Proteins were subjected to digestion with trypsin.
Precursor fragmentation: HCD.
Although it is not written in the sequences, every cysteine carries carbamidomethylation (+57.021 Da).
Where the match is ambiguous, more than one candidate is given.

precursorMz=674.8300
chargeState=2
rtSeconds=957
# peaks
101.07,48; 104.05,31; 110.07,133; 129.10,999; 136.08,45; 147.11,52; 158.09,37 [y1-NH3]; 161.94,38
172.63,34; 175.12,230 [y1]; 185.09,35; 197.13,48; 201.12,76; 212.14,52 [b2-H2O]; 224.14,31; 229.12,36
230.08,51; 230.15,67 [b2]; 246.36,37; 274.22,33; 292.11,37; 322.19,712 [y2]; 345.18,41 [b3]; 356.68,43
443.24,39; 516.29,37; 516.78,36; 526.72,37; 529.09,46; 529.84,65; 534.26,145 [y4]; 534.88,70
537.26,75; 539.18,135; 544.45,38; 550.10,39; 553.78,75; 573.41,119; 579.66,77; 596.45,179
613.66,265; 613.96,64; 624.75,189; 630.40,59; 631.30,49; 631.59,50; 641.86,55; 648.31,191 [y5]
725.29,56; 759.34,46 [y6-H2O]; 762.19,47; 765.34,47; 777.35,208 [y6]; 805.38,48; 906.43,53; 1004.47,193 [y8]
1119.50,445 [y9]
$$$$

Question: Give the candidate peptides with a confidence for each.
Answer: TKDNLENPDFR, 0.99